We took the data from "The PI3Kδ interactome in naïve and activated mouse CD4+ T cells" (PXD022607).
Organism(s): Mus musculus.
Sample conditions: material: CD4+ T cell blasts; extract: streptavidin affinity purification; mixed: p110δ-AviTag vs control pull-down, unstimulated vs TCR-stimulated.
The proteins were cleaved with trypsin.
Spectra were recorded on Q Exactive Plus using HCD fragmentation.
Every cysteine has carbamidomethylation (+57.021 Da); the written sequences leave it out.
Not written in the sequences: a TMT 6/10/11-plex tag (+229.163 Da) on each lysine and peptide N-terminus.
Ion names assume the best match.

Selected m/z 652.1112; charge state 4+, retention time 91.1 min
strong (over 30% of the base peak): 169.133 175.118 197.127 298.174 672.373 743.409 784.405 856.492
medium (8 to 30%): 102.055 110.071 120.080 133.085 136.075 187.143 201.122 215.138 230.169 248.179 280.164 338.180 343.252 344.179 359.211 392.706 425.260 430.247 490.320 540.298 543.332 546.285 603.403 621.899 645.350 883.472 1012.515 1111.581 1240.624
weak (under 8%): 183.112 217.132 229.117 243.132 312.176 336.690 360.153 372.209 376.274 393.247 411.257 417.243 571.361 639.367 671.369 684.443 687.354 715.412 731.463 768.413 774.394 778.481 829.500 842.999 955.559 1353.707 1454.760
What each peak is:
b5 743.409
b4 672.373
y6 784.405
b6 856.492
internal-VP-CO 169.133
y1 175.118
internal-VP 197.127
internal-PVT 298.174
y3 425.260
imm(F) 120.080
internal-PVT-H2O 280.164
intact tag 230.169
b3 543.332
internal-PVTIE 540.298
y6(2+) 392.706
internal-TI-CO 187.143
y8 1012.515
b2 430.247
y10 1240.624
y7 883.472
y8(3+) 338.180
internal-TI 215.138
imm(E) 102.055
internal-VT 201.122
imm(H) 110.071
y9 1111.581
b1 359.211
y5(2+) 344.179
internal-EV 229.117
y5 687.354
b7 955.559
internal-PVTIEV 639.367
internal-LE 243.132
y13-H2O(2+) 768.413
a5 715.412
internal-PFD 360.153
y2 312.176
internal-PVTI 411.257
internal-VT-H2O 183.112
y11 1353.707
y12 1454.760
Possible identities: {"EALEALVPVTIEVEVPFDLHR": "99%"}
Formula: C117[13C]4H194N27[15N]O35
Calculated monoisotopic mass: 2604.4366 Da
Explained intensity: 82%
Cleavages seen: 18 of 20
From protein: Vigilin (Hdlbp, Q8VDJ3)
Residues: 965-985